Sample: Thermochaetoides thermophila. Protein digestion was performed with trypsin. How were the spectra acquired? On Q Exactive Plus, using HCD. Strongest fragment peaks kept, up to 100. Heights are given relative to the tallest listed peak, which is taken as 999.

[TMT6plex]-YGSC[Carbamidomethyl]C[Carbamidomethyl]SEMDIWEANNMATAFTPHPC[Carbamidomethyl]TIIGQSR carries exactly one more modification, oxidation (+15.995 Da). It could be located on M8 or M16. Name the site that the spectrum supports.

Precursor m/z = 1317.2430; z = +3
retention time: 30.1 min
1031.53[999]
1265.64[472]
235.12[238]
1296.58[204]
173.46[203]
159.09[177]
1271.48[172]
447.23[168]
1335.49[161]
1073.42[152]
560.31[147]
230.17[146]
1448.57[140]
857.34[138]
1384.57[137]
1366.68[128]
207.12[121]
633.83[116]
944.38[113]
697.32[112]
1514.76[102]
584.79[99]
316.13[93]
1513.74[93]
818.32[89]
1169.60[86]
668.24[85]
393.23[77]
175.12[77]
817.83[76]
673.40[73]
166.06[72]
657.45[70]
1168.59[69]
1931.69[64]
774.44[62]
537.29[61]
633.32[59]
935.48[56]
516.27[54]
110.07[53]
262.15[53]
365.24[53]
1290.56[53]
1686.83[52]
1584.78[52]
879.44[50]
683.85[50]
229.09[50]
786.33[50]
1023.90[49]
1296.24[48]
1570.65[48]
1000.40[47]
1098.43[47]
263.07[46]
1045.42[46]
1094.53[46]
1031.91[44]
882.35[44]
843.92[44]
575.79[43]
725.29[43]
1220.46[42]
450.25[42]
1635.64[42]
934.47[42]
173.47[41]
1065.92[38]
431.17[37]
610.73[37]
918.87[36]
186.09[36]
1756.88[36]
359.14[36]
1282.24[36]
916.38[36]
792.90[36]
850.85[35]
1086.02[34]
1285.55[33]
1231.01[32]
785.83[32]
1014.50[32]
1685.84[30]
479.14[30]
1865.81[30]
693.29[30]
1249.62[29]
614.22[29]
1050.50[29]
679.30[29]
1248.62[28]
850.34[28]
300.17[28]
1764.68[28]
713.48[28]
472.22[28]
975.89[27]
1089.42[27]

Fits M8, not M16: b8 at 1220.46, b9 at 1335.49 and b10 at 1448.57. [TMT6plex]-YGSC[Carbamidomethyl]C[Carbamidomethyl]SEM[Oxidation]DIWEANNMATAFTPHPC[Carbamidomethyl]TIIGQSR, with M8 as the site.

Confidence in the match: 99%
Peaks accounted for:
* 1031.53 = y9
* 1265.64 = y11
* 235.12 = internal PH
* 159.09 = immonium W
* 1271.48 = b9-CH4SO
* 447.23 = y4
* 1335.49 = b9
* 1073.42 = b7
* 560.31 = y5
* 230.17 = intact tag
* 1448.57 = b10
* 857.34 = b5
* 1384.57 = b10-CH4SO
* 1366.68 = y12
* 207.12 = internal PH-CO
* 944.38 = b6
* 697.32 = b4
* 584.79 = y10²⁺
* 316.13 = internal WE
* 1513.74 = y13
* 1169.60 = y10 13C
* 393.23 = b1
* 175.12 = y1
* 673.40 = y6
* 1168.59 = y10
* 774.44 = y7
* 537.29 = b3
* 633.32 = y11²⁺
* 516.27 = y9²⁺
* 110.07 = immonium H
* 262.15 = y2
* 365.24 = a1
* 1686.83 = y15 13C
* 1584.78 = y14
* 683.85 = y12²⁺
* 229.09 = internal NN
* 1570.65 = b11-CH4SO
* 263.07 = internal M[Oxidation]D
* 1045.42 = a7
* 575.79 = y10-H2O²⁺
* 1220.46 = b8
* 450.25 = b2
* 934.47 = y8
* 431.17 = internal ANNM
* 186.09 = internal AN
* 1756.88 = y16
* 359.14 = internal PC[Carbamidomethyl]T
* 916.38 = a6
* 792.90 = y14²⁺
* 1014.50 = y9-NH3
* 1685.84 = y15
* 479.14 = internal SEM[Oxidation]D
* 1249.62 = y11-NH3 13C
* 679.30 = b4-H2O
* 1248.62 = y11-NH3
* 300.17 = internal IW
* 472.22 = internal PC[Carbamidomethyl]TI